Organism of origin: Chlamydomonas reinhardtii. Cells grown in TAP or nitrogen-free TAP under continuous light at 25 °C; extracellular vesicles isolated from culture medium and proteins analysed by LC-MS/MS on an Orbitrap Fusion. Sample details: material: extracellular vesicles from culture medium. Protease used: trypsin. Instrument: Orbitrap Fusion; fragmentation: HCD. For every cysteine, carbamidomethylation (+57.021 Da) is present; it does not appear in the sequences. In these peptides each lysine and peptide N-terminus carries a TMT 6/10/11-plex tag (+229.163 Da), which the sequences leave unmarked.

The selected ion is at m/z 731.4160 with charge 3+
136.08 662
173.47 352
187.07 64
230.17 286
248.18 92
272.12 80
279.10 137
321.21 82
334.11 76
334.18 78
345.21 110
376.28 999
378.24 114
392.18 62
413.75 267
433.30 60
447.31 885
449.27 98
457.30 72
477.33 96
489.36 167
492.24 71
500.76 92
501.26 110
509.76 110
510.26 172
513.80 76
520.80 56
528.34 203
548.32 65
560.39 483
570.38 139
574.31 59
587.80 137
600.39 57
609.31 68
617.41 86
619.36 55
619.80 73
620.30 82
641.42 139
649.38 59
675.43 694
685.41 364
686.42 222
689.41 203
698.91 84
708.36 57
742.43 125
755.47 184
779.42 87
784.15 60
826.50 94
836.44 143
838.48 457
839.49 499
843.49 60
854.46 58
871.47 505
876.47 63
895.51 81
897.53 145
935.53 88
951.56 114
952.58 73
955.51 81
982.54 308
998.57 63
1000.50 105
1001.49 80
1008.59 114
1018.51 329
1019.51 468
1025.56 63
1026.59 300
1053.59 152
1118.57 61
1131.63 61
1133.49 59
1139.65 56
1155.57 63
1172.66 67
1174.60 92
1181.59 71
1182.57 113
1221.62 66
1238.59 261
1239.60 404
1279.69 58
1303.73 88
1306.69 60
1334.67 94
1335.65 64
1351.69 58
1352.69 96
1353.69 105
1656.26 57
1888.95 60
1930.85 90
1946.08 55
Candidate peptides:
* NAIINAAELASYDQIK: 99%
Modified residues: only the fixed ones
Monoisotopic mass: 2191.2254 Da
Precursor mass error: +0.3 ppm
Share of listed intensity explained: 26%
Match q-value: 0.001
Source protein: Uncharacterized protein (CHLRE_06g278750v5, A8J1X0)
Neutral mass: 2191.226 Da
Interpreted peaks:
mz,ion
136.08,Imm-Y
230.17,whole tag
272.12,int. AAE
376.28,y1
489.36,y2
528.34,b3
600.39,y3-NH3
617.41,y3
641.42,b4
755.47,b5
826.50,b6
895.51,y5
897.53,b7
982.54,y6
1008.59,b8-H2O
1026.59,b8
1053.59,y7
1139.65,b9
Probable co-eluting peptide: INLDGEM(ox)YGLYDLAK (3+), giving y2 447.31, b2 457.30, y3 560.39, b3 570.38, y4 675.43, b4 685.41, b5 742.43, y5 838.48, b6 871.47, b7 1018.51, b9 1238.59